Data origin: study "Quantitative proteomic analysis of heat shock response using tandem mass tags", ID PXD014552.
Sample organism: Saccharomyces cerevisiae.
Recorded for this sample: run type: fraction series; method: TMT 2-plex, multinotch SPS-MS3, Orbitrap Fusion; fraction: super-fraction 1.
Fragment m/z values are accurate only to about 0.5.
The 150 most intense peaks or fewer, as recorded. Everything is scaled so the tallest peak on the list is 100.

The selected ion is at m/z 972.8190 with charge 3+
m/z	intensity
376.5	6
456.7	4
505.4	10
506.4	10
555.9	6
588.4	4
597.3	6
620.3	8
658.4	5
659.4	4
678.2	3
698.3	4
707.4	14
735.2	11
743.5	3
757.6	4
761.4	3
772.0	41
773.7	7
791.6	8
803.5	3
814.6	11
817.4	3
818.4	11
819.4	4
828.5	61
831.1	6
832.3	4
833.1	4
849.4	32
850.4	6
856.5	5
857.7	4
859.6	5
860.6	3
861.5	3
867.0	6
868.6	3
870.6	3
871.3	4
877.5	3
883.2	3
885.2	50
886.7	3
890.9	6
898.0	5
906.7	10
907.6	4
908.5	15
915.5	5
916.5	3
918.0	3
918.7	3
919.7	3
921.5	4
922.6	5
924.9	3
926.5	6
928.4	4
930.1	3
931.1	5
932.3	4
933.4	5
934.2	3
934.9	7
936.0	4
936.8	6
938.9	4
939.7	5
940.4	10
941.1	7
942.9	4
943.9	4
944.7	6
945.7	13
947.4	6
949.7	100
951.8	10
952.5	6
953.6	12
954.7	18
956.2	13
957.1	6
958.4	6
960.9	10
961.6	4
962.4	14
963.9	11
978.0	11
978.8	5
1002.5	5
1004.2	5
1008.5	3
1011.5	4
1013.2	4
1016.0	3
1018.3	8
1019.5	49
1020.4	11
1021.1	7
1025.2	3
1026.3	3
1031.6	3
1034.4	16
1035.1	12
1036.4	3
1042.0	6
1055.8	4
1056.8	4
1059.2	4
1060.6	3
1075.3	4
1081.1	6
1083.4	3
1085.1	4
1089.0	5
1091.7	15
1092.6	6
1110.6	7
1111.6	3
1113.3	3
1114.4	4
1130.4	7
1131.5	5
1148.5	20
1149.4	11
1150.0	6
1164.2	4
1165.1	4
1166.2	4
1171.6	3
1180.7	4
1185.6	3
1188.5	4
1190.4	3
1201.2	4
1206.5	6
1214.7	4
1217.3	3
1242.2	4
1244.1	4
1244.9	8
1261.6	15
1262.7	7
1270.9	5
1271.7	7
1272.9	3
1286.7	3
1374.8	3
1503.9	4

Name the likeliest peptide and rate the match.
#1 [TMT6plex]-WLNC[Carbamidomethyl]HAVTSDEILEGLNDDEK[TMT6plex]: 99%

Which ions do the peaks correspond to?
505.4 -> y2 +EK[TMT6plex], 620.3 -> y3 +D, 735.2 -> y4 +D, 849.4 -> y5 +N, 962.4 -> y6 +L, 1019.5 -> y7 +G, 1148.5 -> y8 +E, 1261.6 -> y9 +L, 953.6 -> y15^2+, 940.4 -> b5, 1011.5 -> b6 +A, 506.4 -> b6^2+, 1110.6 -> b7 +V, 707.4 -> b10^2+ +TSD, 772.0 -> b11^2+ +E, 828.5 -> b12^2+ +I, 885.2 -> b13^2+ +L, 949.7 -> b14^2+ +E, 978.0 -> b15^2+ +G, 1034.4 -> b16^2+ +L, 1091.7 -> b17^2+ +N, 850.4 -> y5 iso1, 1020.4 -> y7 iso1, 1111.6 -> b7 iso1, 1149.4 -> y8 iso1, 1262.7 -> y9 iso1